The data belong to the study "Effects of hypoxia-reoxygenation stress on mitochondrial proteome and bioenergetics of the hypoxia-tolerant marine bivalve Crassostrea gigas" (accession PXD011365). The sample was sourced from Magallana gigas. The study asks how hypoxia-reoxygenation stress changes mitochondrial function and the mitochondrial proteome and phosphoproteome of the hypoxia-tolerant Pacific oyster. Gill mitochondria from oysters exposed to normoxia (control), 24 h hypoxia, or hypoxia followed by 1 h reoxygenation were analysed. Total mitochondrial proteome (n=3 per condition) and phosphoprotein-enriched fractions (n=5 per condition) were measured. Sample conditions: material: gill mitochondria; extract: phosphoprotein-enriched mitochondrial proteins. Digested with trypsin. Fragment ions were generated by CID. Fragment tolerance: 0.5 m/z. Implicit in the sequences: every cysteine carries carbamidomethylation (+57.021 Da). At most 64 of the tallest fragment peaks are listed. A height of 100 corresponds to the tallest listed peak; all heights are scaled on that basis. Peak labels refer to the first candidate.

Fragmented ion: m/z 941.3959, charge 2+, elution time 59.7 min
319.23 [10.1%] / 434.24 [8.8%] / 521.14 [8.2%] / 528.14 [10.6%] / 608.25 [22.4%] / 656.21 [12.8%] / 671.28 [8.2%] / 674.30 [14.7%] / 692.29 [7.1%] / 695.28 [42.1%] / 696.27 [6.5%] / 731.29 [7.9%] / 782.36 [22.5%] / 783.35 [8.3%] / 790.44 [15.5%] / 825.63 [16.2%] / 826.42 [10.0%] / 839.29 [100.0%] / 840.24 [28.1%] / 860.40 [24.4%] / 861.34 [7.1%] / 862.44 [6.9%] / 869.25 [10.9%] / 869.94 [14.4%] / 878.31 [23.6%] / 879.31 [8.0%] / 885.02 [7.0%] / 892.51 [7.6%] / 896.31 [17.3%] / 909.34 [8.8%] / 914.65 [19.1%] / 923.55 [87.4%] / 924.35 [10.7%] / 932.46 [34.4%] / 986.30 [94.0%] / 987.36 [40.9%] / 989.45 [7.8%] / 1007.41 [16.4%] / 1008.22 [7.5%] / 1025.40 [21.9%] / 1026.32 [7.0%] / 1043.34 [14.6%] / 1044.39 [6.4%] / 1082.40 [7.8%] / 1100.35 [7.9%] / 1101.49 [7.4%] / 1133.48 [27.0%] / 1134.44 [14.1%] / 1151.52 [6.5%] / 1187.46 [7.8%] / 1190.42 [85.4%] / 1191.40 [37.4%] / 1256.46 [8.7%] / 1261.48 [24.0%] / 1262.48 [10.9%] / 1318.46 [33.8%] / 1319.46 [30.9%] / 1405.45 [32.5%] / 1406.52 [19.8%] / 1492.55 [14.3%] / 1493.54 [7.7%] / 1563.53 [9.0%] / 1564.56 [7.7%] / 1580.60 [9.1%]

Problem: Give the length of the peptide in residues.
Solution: A total of 21 residues.

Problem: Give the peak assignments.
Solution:
mz,ion
319.23,y3
434.24,y4
521.14,y5
608.25,y6
695.28,y7
782.36,y8
839.29,y9
986.30,y10
1133.48,y11
1190.42,y12
1261.48,y13
1318.46,y14
1405.45,y15
1492.55,y16
790.44,y17++
869.25,y19++
692.29,b9
896.31,b11
1043.34,b12
1100.35,b13
1187.46,b14
1563.53,b18
860.40,y19-H2O++
674.30,b9-H2O
731.29,b10-H2O
878.31,b11-H2O
1025.40,b12-H2O
1082.40,b13-H2O
1256.46,b15-H2O
932.46,precursor-H2O++
696.27,y7 iso1
783.35,y8 iso1
840.24,y9 iso1
879.31,b11-H2O iso1
987.36,y10 iso1
1026.32,b12-H2O iso1
1044.39,b12 iso1
1134.44,y11 iso1
1191.40,y12 iso1
1262.48,y13 iso1
1319.46,y14 iso1
1406.52,y15 iso1
1493.54,y16 iso1
1564.56,b18 iso1

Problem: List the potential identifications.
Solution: GSSASSSGAGFFGSSSSDSGR [firm]

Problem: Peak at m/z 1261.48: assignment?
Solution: m/z 1261.48 is assigned as y13, that is, the last 13 residues (AGFFGSSSSDSGR), charge 1+.

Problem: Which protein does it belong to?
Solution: Protein kinase domain-containing protein (A0A8W8K1H9), residues 71 to 91.

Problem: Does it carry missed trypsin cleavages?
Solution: It has none.

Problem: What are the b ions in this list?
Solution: b9, b11, b12, b13, b14 and b18.